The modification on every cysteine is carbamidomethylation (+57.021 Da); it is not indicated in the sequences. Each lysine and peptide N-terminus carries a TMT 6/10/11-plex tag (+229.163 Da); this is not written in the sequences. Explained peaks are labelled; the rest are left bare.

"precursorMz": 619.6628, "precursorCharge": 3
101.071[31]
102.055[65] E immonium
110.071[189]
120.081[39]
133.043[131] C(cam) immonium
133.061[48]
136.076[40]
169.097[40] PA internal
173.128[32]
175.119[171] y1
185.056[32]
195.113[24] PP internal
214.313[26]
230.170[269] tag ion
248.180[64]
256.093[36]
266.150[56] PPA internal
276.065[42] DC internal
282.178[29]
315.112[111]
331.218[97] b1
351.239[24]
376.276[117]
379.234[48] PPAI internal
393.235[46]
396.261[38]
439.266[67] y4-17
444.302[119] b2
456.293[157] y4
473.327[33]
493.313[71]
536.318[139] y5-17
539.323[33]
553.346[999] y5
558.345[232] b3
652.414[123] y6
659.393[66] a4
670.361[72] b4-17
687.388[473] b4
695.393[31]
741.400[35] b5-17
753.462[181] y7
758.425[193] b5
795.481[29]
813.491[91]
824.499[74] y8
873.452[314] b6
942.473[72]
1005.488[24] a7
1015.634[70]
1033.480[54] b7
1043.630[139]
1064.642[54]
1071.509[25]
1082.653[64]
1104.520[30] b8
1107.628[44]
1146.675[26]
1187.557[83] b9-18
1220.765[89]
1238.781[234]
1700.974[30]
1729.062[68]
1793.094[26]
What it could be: {"TLNEADCATVPPAIR": 0.99}
Modifications: only the fixed ones | Monoisotopic mass: 1855.9665 Da | Share of listed intensity explained: 67% | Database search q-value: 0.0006 | Source protein: Succinate dehydrogenase [ubiquinone] flavoprotein subunit, mitochondrial (SDHA, P31040) | Location: 648-662 | Neutral mass: 1855.967 Da | Order not fixed by the main ion series: P12-I14

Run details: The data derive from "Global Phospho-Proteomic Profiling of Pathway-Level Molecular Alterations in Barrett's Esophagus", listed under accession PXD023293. Species: Homo sapiens. Sample details: material: esophageal biopsy; multiplexed: Barrett's esophagus, paired adjacent normal and non-Barrett's control biopsies. For digestion, trypsin was used. The instrument used was Q Exactive HF-X. The software merged each recognised isotope cluster into one peak at charge 1.